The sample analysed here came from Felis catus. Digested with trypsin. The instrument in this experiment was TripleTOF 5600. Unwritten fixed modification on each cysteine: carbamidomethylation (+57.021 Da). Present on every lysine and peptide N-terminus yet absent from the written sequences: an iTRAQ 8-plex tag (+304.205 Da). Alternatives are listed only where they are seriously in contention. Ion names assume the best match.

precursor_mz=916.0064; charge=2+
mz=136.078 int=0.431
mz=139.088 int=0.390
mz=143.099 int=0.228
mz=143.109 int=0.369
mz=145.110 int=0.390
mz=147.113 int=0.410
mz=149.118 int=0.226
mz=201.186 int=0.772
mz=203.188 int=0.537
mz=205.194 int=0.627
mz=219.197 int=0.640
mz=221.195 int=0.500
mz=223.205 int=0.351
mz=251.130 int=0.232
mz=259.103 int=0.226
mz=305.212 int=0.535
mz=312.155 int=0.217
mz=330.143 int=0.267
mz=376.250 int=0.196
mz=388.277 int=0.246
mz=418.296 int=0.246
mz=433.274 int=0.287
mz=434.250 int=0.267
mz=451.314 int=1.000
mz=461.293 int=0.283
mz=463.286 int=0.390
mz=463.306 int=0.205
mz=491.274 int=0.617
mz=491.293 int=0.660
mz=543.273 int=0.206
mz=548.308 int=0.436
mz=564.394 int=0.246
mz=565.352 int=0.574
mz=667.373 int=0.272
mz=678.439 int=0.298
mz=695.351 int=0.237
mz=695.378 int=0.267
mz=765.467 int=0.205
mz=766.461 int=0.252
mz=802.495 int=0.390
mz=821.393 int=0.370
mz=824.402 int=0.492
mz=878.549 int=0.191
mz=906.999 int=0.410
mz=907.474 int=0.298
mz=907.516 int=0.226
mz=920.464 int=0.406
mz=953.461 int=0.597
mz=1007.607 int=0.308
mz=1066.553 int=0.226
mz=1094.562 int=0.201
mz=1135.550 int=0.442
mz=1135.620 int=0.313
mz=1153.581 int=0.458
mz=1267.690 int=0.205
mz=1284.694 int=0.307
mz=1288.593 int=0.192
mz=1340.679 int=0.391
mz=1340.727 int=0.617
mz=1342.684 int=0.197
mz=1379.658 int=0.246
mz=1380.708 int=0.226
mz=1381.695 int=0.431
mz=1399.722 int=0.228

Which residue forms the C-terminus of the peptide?
Residue: lysine (K).

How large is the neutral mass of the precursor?
Neutral mass = 2 × (m/z − 1.00728) = 1829.998 Da.

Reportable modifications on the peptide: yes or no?
The answer is no.

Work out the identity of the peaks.
451.314  y(1)+
565.352  y(2)+
678.439  y(3)+
765.467  y(4)+
878.549  y(5)+
1007.607  y(6)+
1340.727  y(9)+
491.293  b(1)+
548.308  b(2)+
695.378  b(3)+
953.461  b(5)+
1066.553  b(6)+
1153.581  b(7)+
1380.708  b(9)+
1135.550  b(7)-H2O+
463.286  a(1)+
667.373  a(3)+
906.999  parent-H2O++
907.516  parent-NH3++
305.212  cleaved tag

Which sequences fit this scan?
WGFEELSLNK, secure

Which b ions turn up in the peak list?
b1, b2, b3, b5, b6, b7 and b9.

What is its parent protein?
Lysophospholipid acyltransferase 5 (LPCAT3, A0ABI7YNI5), residues 159 to 168.

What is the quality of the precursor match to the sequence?
By calculation the m/z is 916.0141, which means an error of -8.4 ppm.